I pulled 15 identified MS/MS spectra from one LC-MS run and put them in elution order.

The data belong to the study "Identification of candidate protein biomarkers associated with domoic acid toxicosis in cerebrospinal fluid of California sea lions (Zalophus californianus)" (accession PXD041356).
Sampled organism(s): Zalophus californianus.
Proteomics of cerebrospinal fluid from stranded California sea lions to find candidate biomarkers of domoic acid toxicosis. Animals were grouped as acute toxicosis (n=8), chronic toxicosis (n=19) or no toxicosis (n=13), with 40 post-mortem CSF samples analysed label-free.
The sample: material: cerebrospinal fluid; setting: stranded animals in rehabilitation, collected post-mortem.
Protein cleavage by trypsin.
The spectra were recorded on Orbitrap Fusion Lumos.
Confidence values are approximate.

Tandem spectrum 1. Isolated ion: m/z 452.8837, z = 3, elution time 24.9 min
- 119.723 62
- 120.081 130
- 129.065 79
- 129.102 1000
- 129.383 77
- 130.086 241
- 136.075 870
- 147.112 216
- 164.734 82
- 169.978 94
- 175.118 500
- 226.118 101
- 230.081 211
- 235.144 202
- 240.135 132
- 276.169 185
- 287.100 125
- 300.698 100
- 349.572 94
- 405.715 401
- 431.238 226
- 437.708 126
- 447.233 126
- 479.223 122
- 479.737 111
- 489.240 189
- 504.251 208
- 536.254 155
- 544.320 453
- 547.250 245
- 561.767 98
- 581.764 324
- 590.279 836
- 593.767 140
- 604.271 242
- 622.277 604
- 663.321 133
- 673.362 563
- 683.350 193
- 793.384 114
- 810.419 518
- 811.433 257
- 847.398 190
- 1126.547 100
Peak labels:
175.118 y1 +R
431.238 y3 +QQ
544.320 y4 +L
673.362 y5 +E
810.419 y6 +H
405.715 y6^2+
536.254 y8^2+ +NM[Oxidation]
593.767 y9^2+ +D
622.277 y10^2+ +G
504.251 y8-CH4SO^2+
561.767 y9-CH4SO^2+
590.279 y10-CH4SO^2+
287.100 int GDN
Putative peptide: IGDNM[Oxidation]HELQQR - 99%
Precursor error: +3.0 ppm
Residues whose order the peaks leave open: N4-M5

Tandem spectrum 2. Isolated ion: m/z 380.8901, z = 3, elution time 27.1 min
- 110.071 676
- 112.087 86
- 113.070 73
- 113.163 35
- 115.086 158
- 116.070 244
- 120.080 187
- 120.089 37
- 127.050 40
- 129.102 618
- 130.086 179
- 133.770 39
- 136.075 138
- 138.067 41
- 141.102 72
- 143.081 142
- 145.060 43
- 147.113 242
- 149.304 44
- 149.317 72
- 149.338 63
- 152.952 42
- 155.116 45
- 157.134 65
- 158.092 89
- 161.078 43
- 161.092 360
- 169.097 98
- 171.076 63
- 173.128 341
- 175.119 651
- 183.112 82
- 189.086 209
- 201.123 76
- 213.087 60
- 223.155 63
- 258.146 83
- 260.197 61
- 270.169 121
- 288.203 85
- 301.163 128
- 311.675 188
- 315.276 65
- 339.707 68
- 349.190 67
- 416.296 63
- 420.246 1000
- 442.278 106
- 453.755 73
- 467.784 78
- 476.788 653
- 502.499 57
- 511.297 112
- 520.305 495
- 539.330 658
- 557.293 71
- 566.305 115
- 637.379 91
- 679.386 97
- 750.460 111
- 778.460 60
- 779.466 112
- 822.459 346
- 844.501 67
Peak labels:
175.119 y1 +R
442.278 y4 +PAV
539.330 y5 +P
270.169 y5^2+
420.246 y8^2+ +GSR
476.788 y9^2+ +I
520.305 y10^2+ +S
189.086 b2 +TS
158.092 y1-NH3
339.707 y6-NH3^2+
822.459 y8-NH3
467.784 y9-H2O^2+
511.297 y10-H2O^2+
171.076 b2-H2O
161.092 a2
127.050 int GS-H2O
141.102 int PA-CO
145.060 int GS
169.097 int PA
173.128 int SI-CO
183.112 int SI-H2O
201.123 int SI
258.146 int SIG
301.163 int GSR
112.087 immonium R-NH3
Putative peptide: TSIGSRPPAVR - 99%
Precursor error: +6.4 ppm
Residues whose order the peaks leave open: G4-R6, P8-V10

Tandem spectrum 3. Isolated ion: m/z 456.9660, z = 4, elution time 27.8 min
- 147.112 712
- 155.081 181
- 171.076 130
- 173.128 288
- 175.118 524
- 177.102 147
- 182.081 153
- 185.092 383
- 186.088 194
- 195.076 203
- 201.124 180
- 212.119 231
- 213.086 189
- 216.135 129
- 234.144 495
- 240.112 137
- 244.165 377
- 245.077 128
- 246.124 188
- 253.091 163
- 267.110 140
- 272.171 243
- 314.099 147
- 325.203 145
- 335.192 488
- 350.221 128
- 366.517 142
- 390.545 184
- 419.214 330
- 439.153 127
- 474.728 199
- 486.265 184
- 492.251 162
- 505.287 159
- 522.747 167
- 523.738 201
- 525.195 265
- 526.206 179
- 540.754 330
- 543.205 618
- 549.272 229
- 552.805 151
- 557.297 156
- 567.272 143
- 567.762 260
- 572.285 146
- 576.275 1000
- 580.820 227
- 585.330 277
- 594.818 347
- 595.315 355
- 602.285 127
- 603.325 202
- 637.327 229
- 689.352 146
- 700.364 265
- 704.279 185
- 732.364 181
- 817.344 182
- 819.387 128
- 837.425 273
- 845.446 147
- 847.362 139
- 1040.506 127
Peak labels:
147.112 y1 +K
234.144 y2 +S
335.192 y3 +T
585.330 y5 +HL
700.364 y6 +D
837.425 y7 +H
419.214 y7^2+
540.754 y9^2+ +NE
576.275 y10^2+ +A
216.135 y2-H2O
474.728 y8-H2O^2+
567.272 y10-H2O^2+
567.762 y10-NH3^2+
213.086 b2-NH3
543.205 b5-H2O
Putative peptide: QTEDSLANEHDHLTSK - 99%
Precursor error: +3.5 ppm
Residues whose order the peaks leave open: Q1-L6, N8-E9, H12-L13

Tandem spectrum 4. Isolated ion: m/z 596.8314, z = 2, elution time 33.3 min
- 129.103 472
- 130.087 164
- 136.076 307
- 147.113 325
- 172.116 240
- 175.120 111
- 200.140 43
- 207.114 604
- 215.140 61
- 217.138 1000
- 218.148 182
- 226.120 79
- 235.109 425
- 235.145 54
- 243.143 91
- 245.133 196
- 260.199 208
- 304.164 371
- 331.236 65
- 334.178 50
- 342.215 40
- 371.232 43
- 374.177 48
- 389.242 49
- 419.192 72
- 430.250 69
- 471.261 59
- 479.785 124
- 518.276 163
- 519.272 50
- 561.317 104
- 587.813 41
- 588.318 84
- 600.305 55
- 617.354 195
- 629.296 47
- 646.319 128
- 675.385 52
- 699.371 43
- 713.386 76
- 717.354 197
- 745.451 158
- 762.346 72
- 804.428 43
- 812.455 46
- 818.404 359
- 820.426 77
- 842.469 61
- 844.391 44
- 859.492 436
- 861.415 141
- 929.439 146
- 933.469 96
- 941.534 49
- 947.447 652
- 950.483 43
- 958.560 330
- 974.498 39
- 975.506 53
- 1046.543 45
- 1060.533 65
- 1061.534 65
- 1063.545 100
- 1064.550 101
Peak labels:
147.113 y1 +K
260.199 y2 +L
389.242 y3 +E
617.354 y5 +VE
745.451 y6 +K
859.492 y7 +N
430.250 y7^2+
958.560 y8 +V
479.785 y8^2+
561.317 y9^2+ +Y
235.109 b2 +AY
334.178 b3 +V
675.385 b6 +NKV
804.428 b7 +E
933.469 b8 +E
129.103 y1-H2O
130.087 y1-NH3
371.232 y3-H2O
842.469 y7-NH3
941.534 y8-NH3
207.114 a2
588.318 p-NH3^2+
342.215 int VNK
471.261 int NKVE
136.076 immonium Y
Putative peptide: AYVNKVEELK - 99%
Precursor error: -1.4 ppm
Residues whose order the peaks leave open: none
Apparently also in the isolation window: MIETAQVDER, 2+, precursor 596.29. Ions: y1 175.120, b2 245.133, y2 304.164, b3 374.177, y3 419.192, y5 646.319, y6 717.354, y7 818.404, y8 947.447, y9 1060.533

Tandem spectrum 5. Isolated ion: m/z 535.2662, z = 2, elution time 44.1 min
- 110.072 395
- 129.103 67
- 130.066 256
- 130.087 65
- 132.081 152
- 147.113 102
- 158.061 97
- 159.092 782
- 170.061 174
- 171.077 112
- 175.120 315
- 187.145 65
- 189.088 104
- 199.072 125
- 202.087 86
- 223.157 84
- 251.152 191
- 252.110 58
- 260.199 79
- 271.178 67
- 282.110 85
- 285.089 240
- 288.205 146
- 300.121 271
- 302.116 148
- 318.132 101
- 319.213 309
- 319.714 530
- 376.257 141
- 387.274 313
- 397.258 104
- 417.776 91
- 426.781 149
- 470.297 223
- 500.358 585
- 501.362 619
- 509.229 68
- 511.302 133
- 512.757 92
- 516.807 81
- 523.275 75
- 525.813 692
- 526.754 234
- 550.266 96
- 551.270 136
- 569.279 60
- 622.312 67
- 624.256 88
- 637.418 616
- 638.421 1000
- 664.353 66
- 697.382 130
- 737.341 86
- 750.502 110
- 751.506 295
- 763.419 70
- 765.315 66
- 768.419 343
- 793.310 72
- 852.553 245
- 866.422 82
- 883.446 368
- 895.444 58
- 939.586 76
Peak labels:
147.113 y1 +K
260.199 y2 +L
397.258 y3 +H
511.302 y4 +N
697.382 y5 +W
768.419 y6 +A
883.446 y7 +D
302.116 b2 +WD
129.103 y1-H2O
130.087 y1-NH3
866.422 y7-NH3
793.310 b6-NH3
526.754 p-NH3^2+
509.229 int AWNH
110.072 immonium H
159.092 immonium W
Putative peptide: WDAWNHLK - 99%
Precursor error: +3.5 ppm
Residues whose order the peaks leave open: none

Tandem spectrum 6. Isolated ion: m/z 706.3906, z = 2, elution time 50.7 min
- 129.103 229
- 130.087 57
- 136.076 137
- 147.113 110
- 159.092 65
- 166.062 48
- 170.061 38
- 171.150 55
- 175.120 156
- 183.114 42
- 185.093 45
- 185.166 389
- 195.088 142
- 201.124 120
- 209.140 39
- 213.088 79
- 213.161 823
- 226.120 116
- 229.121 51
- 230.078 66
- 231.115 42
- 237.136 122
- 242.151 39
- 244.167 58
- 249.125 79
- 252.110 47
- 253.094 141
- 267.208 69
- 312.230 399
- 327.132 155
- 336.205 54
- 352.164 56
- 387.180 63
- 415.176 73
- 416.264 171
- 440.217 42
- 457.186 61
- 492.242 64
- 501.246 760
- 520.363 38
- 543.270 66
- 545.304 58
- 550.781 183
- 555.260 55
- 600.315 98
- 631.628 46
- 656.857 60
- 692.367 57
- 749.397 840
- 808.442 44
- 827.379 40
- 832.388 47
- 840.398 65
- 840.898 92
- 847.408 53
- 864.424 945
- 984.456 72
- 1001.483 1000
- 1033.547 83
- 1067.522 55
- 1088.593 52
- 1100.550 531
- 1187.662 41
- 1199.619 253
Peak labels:
175.120 y1 +R
416.264 y4 +GLA
545.304 y5 +E
749.397 y7 +GF
864.424 y8 +D
1001.483 y9 +H
501.246 y9^2+
1100.550 y10 +V
550.781 y10^2+
1199.619 y11 +V
600.315 y11^2+
656.857 y12^2+ +L
213.161 b2 +VL
312.230 b3 +V
984.456 y9-NH3
492.242 y9-H2O^2+
185.166 a2
209.140 int VH-CO
237.136 int VH
242.151 int GLA
253.094 int HD
336.205 int VVH
352.164 int VHD
457.186 int HDGF
Putative peptide: VLVVHDGFEGLAR - 99%
Precursor error: +3.3 ppm
Residues whose order the peaks leave open: G7-F8, G10-A12

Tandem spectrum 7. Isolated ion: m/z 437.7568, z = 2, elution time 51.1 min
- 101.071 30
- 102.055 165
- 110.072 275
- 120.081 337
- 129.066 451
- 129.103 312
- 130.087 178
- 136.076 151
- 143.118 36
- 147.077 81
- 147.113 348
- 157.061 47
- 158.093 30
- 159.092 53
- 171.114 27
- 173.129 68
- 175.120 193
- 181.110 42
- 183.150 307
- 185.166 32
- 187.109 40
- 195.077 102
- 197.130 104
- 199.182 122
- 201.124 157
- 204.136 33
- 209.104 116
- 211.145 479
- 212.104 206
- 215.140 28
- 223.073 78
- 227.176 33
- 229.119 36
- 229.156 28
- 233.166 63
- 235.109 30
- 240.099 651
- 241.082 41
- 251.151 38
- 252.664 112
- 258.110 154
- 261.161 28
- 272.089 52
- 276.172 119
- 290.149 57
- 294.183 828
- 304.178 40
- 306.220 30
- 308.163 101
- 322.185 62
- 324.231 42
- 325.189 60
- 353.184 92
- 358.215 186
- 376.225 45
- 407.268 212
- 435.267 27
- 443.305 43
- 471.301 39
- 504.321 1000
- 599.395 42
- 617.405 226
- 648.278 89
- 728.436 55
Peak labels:
147.113 y1 +K
294.183 y2 +F
407.268 y3 +L
504.321 y4 +P
252.664 y4^2+
617.405 y5 +L
258.110 b2 +EQ
129.103 y1-H2O
130.087 y1-NH3
276.172 y2-H2O
728.436 y6-NH3
240.099 b2-H2O
241.082 b2-NH3
353.184 b3-H2O
102.055 a1
183.150 int LP-CO
211.145 int LP
233.166 int LF-CO
261.161 int LF
324.231 int LPL
358.215 int PLF
471.301 int LPLF
101.071 immonium Q
120.081 immonium F
Putative peptide: EQLPLFK - 99%
Precursor error: +3.5 ppm
Residues whose order the peaks leave open: E1-Q2

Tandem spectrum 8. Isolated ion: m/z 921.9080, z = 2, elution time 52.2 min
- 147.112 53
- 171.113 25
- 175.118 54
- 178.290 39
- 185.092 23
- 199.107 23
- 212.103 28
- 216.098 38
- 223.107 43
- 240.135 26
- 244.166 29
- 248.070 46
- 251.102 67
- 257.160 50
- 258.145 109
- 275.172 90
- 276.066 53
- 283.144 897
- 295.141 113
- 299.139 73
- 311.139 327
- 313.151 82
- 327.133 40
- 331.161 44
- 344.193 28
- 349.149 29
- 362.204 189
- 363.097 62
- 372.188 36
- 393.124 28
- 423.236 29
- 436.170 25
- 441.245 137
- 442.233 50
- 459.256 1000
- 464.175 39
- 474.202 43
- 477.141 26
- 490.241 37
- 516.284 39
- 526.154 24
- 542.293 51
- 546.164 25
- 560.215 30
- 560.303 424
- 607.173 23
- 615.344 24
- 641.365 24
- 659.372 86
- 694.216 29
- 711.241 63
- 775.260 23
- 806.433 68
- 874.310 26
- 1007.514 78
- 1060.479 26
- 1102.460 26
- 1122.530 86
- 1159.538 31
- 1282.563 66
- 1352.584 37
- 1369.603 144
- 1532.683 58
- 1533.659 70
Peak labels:
147.112 y1 +K
275.172 y2 +Q
362.204 y3 +S
459.256 y4 +P
560.303 y5 +T
659.372 y6 +V
806.433 y7 +F
1007.514 y9 +SN
1122.530 y10 +D
1282.563 y11 +C[Carbamidomethyl]
1369.603 y12 +S
1532.683 y13 +Y
311.139 b2 +FY
474.202 b3 +Y
257.160 y2-H2O
258.145 y2-NH3
344.193 y3-H2O
441.245 y4-H2O
442.233 y4-NH3
542.293 y5-H2O
641.365 y6-H2O
1352.584 y12-NH3
283.144 a2
171.113 int TP-CO
185.092 int PS
199.107 int TP
216.098 int SQ
223.107 int YS-CO
248.070 int SC[Carbamidomethyl]
251.102 int YS
276.066 int C[Carbamidomethyl]D
295.141 int PSQ-H2O
299.139 int YY-CO
313.151 int PSQ
327.133 int YY
349.149 int SNF
363.097 int SC[Carbamidomethyl]D
464.175 int DSNF
477.141 int C[Carbamidomethyl]DSN
Putative peptide: FYYSC[Carbamidomethyl]DSNFVTPSQK - 99%
Precursor error: +4.6 ppm
Residues whose order the peaks leave open: F1-Y2, S7-N8

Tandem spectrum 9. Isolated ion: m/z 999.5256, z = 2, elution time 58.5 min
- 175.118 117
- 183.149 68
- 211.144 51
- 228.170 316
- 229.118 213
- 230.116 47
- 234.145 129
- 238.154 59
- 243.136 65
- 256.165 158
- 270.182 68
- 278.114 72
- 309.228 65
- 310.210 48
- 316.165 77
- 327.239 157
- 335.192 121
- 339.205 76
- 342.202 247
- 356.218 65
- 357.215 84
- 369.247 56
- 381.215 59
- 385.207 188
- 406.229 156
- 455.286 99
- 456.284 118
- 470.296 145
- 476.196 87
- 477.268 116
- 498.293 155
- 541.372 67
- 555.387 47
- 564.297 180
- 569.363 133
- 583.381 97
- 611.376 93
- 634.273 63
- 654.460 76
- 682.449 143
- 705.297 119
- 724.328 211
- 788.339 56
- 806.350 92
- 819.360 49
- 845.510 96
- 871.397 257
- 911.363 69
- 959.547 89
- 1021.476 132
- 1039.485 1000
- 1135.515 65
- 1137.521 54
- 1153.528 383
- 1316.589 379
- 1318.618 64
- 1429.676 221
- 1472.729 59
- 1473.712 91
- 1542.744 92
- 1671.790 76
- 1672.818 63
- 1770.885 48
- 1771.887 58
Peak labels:
234.145 y2 +SK
335.192 y3 +T
406.229 y4 +A
477.268 y5 +A
564.297 y6 +S
724.328 y7 +C[Carbamidomethyl]
871.397 y8 +F
1039.485 y10 +PA
1153.528 y11 +N
1316.589 y12 +Y
1429.676 y13 +L
1542.744 y14 +L
1671.790 y15 +E
1770.885 y16 +V
228.170 b2 +VK
327.239 b3 +V
456.284 b4 +E
569.363 b5 +L
682.449 b6 +L
845.510 b7 +Y
959.547 b8 +N
1021.476 y10-H2O
1135.515 y11-H2O
211.144 b2-NH3
309.228 b3-H2O
310.210 b3-NH3
541.372 a5
229.118 int VE
243.136 int EL
278.114 int YN
316.165 int PAF
339.205 int KVE-H2O
342.202 int VEL
356.218 int ELL
357.215 int KVE
455.286 int VELL
470.296 int KVEL
476.196 int PAFC[Carbamidomethyl]
1771.887 y16 13C
Putative peptide: VKVELLYNPAFC[Carbamidomethyl]SAATSK - 99%
Precursor error: +3.7 ppm
Residues whose order the peaks leave open: V1-K2, P9-A10, S17-K18

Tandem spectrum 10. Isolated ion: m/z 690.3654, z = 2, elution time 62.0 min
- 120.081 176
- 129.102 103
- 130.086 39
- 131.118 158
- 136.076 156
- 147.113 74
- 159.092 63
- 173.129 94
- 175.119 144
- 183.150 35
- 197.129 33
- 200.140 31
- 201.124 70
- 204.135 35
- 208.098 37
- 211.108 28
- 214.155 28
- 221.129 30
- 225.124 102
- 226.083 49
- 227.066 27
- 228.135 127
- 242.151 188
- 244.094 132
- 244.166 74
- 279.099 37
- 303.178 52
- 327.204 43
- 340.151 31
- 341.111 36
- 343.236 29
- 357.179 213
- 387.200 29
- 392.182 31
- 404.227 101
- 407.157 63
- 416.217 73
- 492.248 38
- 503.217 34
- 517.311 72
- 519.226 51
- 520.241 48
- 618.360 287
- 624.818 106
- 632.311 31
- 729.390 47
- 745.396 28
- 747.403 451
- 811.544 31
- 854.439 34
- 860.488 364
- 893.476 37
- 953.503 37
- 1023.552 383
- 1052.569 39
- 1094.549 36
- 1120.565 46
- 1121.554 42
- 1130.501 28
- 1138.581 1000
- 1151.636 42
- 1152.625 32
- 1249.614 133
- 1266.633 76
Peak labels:
175.119 y1 +R
303.178 y3 +GA
404.227 y4 +T
517.311 y5 +L
618.360 y6 +T
747.403 y7 +E
860.488 y8 +L
1023.552 y9 +Y
1138.581 y10 +D
1266.633 y11 +Q
242.151 b2 +IQ
357.179 b3 +D
520.241 b4 +Y
387.200 y4-NH3
729.390 y7-H2O
1120.565 y10-H2O
1121.554 y10-NH3
1249.614 y11-NH3
624.818 y11-H2O^2+
225.124 b2-NH3
340.151 b3-NH3
503.217 b4-NH3
214.155 a2
492.248 a4
244.094 int QD
279.099 int DY
392.182 int DYL
407.157 int QDY
136.076 immonium Y
Putative peptide: IQDYLETLTGAR - 99%
Precursor error: +5.1 ppm
Residues whose order the peaks leave open: G10-A11

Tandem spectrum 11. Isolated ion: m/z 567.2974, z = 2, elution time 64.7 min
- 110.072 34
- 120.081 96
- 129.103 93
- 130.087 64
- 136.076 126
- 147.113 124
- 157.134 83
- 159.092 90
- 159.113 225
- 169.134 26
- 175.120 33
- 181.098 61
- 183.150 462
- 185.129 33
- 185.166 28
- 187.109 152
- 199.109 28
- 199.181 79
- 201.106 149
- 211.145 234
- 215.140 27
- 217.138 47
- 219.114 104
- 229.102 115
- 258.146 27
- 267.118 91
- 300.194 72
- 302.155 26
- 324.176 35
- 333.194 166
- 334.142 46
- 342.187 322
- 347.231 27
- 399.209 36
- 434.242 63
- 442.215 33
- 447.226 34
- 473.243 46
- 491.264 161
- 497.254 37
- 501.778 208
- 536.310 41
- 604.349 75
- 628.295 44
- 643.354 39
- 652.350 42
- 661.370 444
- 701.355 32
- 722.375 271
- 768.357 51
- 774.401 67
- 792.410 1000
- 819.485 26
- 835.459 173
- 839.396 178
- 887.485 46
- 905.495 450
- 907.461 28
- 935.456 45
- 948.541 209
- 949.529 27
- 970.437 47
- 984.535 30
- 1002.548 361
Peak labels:
147.113 y1 +K
333.194 y2 +W
434.242 y3 +T
491.264 y4 +G
604.349 y5 +L
661.370 y6 +G
792.410 y7 +M
905.495 y8 +I
1002.548 y9 +P
501.778 y9^2+
229.102 b2 +MP
342.187 b3 +I
129.103 y1-H2O
130.087 y1-NH3
643.354 y6-H2O
774.401 y7-H2O
887.485 y8-H2O
984.535 y9-H2O
324.176 b3-H2O
201.106 a2
183.150 int PI-CO
211.145 int PI
302.155 int IMG
399.209 int PIMG
159.092 immonium W
Putative peptide: MPIMGLGTWK - 99%
Precursor error: +2.6 ppm
Residues whose order the peaks leave open: none
Apparently also in the isolation window: SVLIGEFLEK, 2+, precursor 567.83. Ions: b2 187.109, b3 300.194, y4 536.310, y6 722.375, y7 835.459, y8 948.541

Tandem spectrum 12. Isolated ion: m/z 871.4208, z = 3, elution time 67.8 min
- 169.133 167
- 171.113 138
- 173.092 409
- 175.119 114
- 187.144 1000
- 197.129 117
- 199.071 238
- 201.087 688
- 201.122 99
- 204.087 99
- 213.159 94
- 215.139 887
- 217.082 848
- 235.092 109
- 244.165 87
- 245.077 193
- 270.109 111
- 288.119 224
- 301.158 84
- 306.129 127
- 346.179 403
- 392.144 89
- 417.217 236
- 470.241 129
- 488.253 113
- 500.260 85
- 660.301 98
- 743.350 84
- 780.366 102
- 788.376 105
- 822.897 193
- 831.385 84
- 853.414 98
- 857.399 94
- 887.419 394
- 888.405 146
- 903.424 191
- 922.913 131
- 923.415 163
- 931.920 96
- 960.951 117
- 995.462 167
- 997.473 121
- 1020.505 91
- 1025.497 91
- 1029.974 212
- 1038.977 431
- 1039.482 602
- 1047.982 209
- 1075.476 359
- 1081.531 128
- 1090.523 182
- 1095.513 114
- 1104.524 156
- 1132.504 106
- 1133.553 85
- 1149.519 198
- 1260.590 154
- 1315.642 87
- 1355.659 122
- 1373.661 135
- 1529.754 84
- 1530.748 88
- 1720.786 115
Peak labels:
235.092 y2 +ES
306.129 y3 +A
215.139 b2 +TL
346.179 b3 +M
417.217 b4 +A
488.253 b5 +A
660.301 b7 +GD
903.424 b9 +KD
1075.476 b11 +GD
1132.504 b12 +G
1260.590 b13 +K
1373.661 b14 +I
1529.754 b16 +GV
822.897 b17^2+ +D
887.419 b18^2+ +E
960.951 b19^2+ +F
1047.982 b21^2+ +SS
1104.524 b22^2+ +L
217.082 y2-H2O
288.119 y3-H2O
197.129 b2-H2O
470.241 b5-H2O
1355.659 b14-H2O
995.462 b20-H2O^2+
1038.977 b21-H2O^2+
1039.482 b21-NH3^2+
1095.513 b22-H2O^2+
187.144 a2
171.113 int IG
173.092 int AE-CO
201.087 int AE
201.122 int SL
213.159 int LV
245.077 int DE
392.144 int DEF
1530.748 b16 13C
Putative peptide: TLMAAGDKDGDGKIGVDEFSSLVAES - 99%
Precursor error: +3.2 ppm
Residues whose order the peaks leave open: T1-L2, G6-D7, K8-D9, G10-D11, G15-V16, E25-S26

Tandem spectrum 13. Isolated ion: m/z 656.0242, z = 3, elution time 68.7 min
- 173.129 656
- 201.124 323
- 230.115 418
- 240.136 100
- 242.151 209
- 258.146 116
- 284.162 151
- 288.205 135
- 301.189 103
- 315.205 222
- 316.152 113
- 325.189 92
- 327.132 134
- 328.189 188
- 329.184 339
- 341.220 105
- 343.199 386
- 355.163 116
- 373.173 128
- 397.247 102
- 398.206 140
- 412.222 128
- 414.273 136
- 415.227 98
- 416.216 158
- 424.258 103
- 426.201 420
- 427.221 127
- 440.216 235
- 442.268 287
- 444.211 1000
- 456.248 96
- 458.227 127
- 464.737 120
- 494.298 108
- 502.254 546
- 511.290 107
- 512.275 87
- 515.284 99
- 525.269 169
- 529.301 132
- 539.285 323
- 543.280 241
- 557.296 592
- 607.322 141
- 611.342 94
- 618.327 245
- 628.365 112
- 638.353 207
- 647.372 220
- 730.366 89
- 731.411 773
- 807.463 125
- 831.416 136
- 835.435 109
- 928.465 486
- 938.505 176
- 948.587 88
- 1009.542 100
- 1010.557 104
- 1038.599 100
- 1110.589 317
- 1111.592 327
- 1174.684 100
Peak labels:
502.254 y4
730.366 y6 +LD
831.416 y7 +T
416.216 y7^2+
928.465 y8 +P
464.737 y8^2+
618.327 b6
731.411 b7 +L
1038.599 b10 +PPL
258.146 y2-H2O
512.275 y9-H2O^2+
511.290 b10-NH3^2+
427.221 int PTLD
Putative peptide: KADVGFLPPLPTLDPEEK - 90%
Precursor error: +2.5 ppm
Residues whose order the peaks leave open: K1-F6, P8-L10, L13-D14, P15-K18
Apparently also in the isolation window: TVTAMDVVYALK, 2+, precursor 655.86. Ions: b2 201.124, y4 494.298, y7 807.463, y8 938.505, y9 1009.542, y10 1110.589

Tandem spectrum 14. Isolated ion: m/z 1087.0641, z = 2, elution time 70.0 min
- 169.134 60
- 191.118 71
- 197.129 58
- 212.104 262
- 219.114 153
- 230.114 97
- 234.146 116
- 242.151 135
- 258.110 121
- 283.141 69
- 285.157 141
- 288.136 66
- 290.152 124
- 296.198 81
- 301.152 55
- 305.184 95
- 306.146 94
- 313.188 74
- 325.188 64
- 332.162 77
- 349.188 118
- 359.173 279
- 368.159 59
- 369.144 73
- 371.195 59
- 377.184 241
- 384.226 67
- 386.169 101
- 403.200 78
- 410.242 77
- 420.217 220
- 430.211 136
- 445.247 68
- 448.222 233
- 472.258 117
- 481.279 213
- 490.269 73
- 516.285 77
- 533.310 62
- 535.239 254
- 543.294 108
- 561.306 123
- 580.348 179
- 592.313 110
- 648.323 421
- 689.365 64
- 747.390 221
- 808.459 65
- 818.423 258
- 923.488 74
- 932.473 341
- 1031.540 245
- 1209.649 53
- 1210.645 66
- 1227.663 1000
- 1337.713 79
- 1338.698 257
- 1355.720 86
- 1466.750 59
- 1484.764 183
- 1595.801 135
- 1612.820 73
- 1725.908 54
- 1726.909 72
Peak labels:
234.146 y2 +SK
305.184 y3 +A
535.239 y5 +DD
648.323 y6 +I
747.390 y7 +V
818.423 y8 +A
932.473 y9 +N
1031.540 y10 +V
1227.663 y12 +PV
1484.764 y14 +EQ
1612.820 y15 +Q
1725.908 y16 +L
230.114 b3 +ASA
377.184 b4 +F
448.222 b5 +A
561.306 b6 +L
689.365 b7 +Q
1209.649 y12-H2O
1210.645 y12-NH3
1337.713 y13-H2O
1338.698 y13-NH3
1466.750 y14-H2O
1595.801 y15-NH3
212.104 b3-H2O
359.173 b4-H2O
430.211 b5-H2O
543.294 b6-H2O
349.188 a4
533.310 a6
169.134 int PV-CO
191.118 int AF-CO
197.129 int PV
219.114 int AF
242.151 int LQ
258.110 int QE
285.157 int VNA
288.136 int SAF-H2O
290.152 int AFA
296.198 int PVV
306.146 int SAF
313.188 int ALQ
325.188 int QPV
368.159 int QEQ-H2O
371.195 int LQE
384.226 int VVNA
386.169 int QEQ
410.242 int PVVN
481.279 int PVVNA
580.348 int PVVNAV
1726.909 y16 13C
Putative peptide: ASAFALQEQPVVNAVIDDASK - 99%
Precursor error: +3.4 ppm
Residues whose order the peaks leave open: A1-A3, E8-Q9, P10-V11, S20-K21

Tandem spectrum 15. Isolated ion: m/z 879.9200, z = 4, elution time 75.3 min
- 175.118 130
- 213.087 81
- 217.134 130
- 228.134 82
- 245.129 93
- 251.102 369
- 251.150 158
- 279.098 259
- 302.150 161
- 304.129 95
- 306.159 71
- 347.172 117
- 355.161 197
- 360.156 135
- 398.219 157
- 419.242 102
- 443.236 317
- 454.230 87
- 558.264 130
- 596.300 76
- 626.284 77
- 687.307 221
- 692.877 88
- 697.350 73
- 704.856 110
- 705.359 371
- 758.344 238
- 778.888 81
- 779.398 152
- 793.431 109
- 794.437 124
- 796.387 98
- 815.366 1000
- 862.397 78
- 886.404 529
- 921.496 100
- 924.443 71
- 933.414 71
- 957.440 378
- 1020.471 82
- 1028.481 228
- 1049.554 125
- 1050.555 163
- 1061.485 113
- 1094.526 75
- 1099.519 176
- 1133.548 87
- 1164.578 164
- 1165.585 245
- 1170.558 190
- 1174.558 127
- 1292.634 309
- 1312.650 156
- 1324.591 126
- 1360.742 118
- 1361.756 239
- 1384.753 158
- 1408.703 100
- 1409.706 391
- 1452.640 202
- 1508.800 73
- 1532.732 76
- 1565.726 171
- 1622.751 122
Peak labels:
175.118 y1 +R
443.236 y5
558.264 y6 +D
687.307 y7 +E
758.344 y8 +A
815.366 y9 +G
886.404 y10 +A
957.440 y11 +A
1028.481 y12 +A
1099.519 y13 +A
1170.558 y14 +A
279.098 b2 +DY
1324.591 b11
1452.640 b12 +Q
1565.726 b13 +L
1622.751 b14 +G
251.102 a2
228.134 int QV
355.161 int PEQ
454.230 int PEQV
Putative peptide: DYLGDFIEHYAQLGPSSPEQVAAAAAGAEDGGGPR - 90%
Precursor error: +7.9 ppm
Residues whose order the peaks leave open: D1-Y2, L3-A11, P15-V21, G31-P34
Apparently also in the isolation window: DSFPFDQQFNILMR, 2+, precursor 879.42. Ions: y2 306.159, y3 419.242, y7 921.496, y8 1049.554, y9 1164.578, y11 1408.703